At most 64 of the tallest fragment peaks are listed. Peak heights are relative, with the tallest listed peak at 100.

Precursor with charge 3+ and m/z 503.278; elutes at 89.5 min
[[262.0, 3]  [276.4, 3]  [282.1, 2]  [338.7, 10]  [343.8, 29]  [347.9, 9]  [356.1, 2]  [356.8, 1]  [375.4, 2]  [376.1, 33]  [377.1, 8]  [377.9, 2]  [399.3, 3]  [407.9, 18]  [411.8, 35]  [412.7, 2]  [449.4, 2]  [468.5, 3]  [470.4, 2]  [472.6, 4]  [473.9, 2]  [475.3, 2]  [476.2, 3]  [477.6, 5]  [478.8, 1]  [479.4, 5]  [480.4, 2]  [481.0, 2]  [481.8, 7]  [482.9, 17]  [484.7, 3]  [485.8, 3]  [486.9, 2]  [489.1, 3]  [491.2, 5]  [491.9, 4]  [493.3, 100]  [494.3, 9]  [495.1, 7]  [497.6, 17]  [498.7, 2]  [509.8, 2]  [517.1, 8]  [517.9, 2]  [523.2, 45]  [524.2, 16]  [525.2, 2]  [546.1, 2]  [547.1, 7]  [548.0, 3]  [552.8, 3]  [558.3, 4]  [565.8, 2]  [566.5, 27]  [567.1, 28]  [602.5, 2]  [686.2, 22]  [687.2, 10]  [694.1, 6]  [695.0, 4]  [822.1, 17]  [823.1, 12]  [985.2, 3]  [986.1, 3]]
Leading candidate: [TMT6plex]-DTTFQYFK[TMT6plex] - confident, 99%
Share of listed intensity explained: 67%
Order not shown by the fragments: D1-T3
Peak annotations:
  262.0 y2++
  338.7 b4-H2O++
  343.8 y3++
  347.9 b4++
  376.1 y1+
  377.1 y1+ isotope
  407.9 y4++
  411.8 b5++
  493.3 b6++
  523.2 y2+
  524.2 y2+ isotope
  547.1 b3+
  548.0 b3+ isotope
  567.1 b7++
  686.2 y3+
  687.2 y3+ isotope
  822.1 b5+
  823.1 b5+ isotope

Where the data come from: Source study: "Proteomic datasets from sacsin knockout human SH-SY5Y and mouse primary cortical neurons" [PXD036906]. Taxonomy: Mus musculus. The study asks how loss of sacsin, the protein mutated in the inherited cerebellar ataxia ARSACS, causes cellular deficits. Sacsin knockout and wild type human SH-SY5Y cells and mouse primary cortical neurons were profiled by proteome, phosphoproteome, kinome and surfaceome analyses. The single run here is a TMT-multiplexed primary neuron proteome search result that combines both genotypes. The enzyme used for digestion was trypsin. Peptide fragmentation: CID. MS2 resolution: low (0.5 m/z tolerance).